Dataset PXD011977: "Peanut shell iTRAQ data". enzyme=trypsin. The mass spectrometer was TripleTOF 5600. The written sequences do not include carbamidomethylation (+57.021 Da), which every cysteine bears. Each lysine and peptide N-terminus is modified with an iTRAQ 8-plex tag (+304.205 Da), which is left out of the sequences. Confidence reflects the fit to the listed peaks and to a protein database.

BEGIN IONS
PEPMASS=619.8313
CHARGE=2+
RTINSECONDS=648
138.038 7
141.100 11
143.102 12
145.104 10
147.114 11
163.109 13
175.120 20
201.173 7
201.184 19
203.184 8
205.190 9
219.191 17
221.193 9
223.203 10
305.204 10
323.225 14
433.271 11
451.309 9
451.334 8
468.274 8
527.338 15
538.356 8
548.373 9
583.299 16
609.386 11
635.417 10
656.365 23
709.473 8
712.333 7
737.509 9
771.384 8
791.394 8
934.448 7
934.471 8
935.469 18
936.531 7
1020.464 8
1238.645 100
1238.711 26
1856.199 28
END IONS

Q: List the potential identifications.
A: YDEPLAAR 98%

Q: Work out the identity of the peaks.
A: 175.120: y(1) | 468.274: b(1) | 527.338: y(5) | 583.299: b(2) | 656.365: y(6) | 712.333: b(3) | 771.384: y(7) | 791.394: b(4)-H2O

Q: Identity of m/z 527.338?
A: The identity of the m/z 527.338 peak is y(5): the last 5 residues (PLAAR), charge 1+.